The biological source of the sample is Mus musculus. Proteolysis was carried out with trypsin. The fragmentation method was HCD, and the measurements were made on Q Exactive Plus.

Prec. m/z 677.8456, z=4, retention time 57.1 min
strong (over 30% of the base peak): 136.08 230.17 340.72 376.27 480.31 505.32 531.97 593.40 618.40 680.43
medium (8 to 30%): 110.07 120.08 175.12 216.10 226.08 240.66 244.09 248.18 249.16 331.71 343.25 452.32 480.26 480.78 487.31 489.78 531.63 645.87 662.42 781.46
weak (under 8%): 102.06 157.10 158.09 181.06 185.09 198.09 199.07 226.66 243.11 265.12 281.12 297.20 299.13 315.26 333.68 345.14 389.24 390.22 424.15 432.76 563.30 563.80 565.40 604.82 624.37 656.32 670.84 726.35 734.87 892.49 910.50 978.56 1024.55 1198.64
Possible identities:
#1 (tmt)-LHISPSNM(ox)TNQNTNEYLEK(tmt) isolated at M+1 | 0.90
Share of listed intensity explained: 81%
Bonds covered: 16 of 18
Precursor neutral mass: 2707.353 Da (M+1 peak)
Stretches of unproven order: T9-N10, N12-T13
Peaks accounted for: {"imm E": 102.06, "imm H": 110.07, "imm Y": 136.08, "internal SP-28": 157.10, "internal SP": 185.09, "internal TN-18": 198.09, "internal TN": 216.10, "internal NE-18": 226.08, "cleaved tag": 230.17, "b2^2": 240.66, "internal NQ": 243.11, "internal NE": 244.09, "internal PSN-18": 281.12, "b3^2": 297.20, "internal PSN": 299.13, "a1": 315.26, "b4-18^2": 331.71, "b4^2": 340.72, "b1": 343.25, "internal TNE": 345.14, "y1": 376.27, "b5^2": 389.24, "b6^2": 432.76, "a2": 452.32, "b2": 480.31, "b7-18^2": 480.78, "y2-18": 487.31, "b7^2": 489.78, "y2": 505.32, "b8^2": 563.30, "b8^2+i": 563.80, "a3": 565.40, "b3": 593.40, "b9-18^2": 604.82, "y3": 618.40, "b4-18": 662.42, "b10^2": 670.84, "b4": 680.43, "b11-17^2": 726.35, "b11^2": 734.87, "y4": 781.46, "y5-18": 892.49, "y5": 910.50, "b7": 978.56, "y6": 1024.55}